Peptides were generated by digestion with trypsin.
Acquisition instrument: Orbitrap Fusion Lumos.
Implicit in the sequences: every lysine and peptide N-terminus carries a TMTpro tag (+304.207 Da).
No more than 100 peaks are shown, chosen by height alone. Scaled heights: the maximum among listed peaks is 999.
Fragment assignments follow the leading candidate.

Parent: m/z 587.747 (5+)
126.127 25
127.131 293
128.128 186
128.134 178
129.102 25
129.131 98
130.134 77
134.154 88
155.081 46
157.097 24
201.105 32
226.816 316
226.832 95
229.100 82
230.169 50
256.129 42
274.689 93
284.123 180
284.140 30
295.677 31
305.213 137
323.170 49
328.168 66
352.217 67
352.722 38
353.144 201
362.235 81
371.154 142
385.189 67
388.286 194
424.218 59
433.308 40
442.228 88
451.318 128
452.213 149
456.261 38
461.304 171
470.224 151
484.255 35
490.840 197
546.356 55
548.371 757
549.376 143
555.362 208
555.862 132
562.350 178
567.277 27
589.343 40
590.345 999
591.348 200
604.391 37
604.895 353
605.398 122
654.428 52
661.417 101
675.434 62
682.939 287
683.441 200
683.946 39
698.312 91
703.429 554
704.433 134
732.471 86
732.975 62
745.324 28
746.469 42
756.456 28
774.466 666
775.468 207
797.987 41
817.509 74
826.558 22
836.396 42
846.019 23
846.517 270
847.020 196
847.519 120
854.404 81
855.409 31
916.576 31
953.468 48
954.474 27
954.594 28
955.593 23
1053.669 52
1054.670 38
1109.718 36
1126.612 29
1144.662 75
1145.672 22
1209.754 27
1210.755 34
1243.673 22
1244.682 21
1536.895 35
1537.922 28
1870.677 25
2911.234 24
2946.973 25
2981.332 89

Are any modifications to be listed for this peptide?
No modifications to list.

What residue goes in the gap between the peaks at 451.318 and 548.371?
They sit 97.053 apart, and that matches proline (P) (residue mass 97.053).

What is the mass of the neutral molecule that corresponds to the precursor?
By the relation M = (m/z − 1.00728) × 5, M is 2933.699 Da.

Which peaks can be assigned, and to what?
* 451.32 = y1
* 548.37 = y2
* 274.69 = y2 2+
* 490.84 = y3 2+
* 1109.72 = y4
* 555.36 = y4 2+
* 604.90 = y5 2+
* 654.43 = y6 2+
* 682.94 = y7 2+
* 732.47 = y8 2+
* 797.99 = y9 2+
* 846.52 = y10 2+
* 362.24 = b1
* 461.30 = b2
* 590.35 = b3
* 703.43 = b4
* 774.47 = b5
* 1243.67 = b10
* 546.36 = y4-H2O 2+
* 756.46 = b5-H2O
* 1126.61 = b9-H2O
* 433.31 = a2
* 562.35 = a3
* 675.43 = a4
* 746.47 = a5
* 129.10 = internal-VG-CO
* 155.08 = internal-PG
* 157.10 = internal-VG
* 201.11 = internal-PM-CO
* 229.10 = internal-PM
* 284.12 = internal-PGE
* 328.17 = internal-VPM
* 371.15 = internal-PGES
* 385.19 = internal-PMVG
* 470.22 = internal-PGESV
* 484.26 = internal-PMVGV
* 567.28 = internal-PGESVP
* 661.42 = internal-VEK
* 305.21 = cleaved tag
* 126.13 = tag reporter
* 127.13 = tag reporter
* 128.13 = tag reporter
* 128.13 = tag reporter
* 129.13 = tag reporter
* 130.13 = tag reporter
* 134.15 = tag reporter
* 549.38 = y2 isotope
* 555.86 = y4 2+ isotope
* 591.35 = b3 isotope
* 605.40 = y5 2+ isotope
* 683.44 = y7 2+ isotope
* 683.95 = y7 2+ 2nd isotope
* 704.43 = b4 isotope
* 732.98 = y8 2+ isotope
* 775.47 = b5 isotope
* 847.02 = y10 2+ isotope
* 847.52 = y10 2+ 2nd isotope
* 1244.68 = b10 isotope

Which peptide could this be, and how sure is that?
GVELAPGESVPMVGVVEKPK, firm